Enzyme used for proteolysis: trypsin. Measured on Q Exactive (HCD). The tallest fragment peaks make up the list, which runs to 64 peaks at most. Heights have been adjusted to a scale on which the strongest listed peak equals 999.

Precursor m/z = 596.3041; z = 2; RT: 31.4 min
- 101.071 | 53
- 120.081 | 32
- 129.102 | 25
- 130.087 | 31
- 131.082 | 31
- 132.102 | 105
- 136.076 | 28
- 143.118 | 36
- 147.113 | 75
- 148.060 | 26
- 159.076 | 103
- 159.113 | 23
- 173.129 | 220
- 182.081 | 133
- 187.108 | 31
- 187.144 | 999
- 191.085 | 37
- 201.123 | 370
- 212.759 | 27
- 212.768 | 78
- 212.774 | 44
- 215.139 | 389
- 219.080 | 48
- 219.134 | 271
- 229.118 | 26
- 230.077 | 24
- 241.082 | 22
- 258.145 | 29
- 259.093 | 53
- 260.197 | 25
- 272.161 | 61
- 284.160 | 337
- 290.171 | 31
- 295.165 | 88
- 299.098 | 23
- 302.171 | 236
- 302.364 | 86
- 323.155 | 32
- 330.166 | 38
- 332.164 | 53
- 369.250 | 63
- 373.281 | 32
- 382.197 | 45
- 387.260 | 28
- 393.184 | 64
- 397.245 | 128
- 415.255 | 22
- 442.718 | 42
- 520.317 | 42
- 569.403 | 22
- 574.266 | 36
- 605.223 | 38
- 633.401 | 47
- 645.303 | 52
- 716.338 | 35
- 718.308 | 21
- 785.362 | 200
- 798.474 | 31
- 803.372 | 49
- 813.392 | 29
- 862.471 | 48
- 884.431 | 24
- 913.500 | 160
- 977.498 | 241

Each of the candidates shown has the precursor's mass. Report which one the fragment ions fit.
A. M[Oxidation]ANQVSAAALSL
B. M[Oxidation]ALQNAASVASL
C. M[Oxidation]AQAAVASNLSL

It's B: M[Oxidation]ALQNAASVASL. b and y ions with a match: 4 for A, 9 for B and 3 for C.

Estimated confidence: 0.99
Matched peaks:
y2-18: 201.12
y2: 219.13
b8-18: 785.36
y1: 132.10
y3-18: 272.16
immonium Q: 101.07
b3: 332.16
b6: 645.30
b8: 803.37
b2: 219.08
a2: 191.09
b5: 574.27
b7: 716.34
y3: 290.17
ASV internal: 258.15
b9-18: 884.43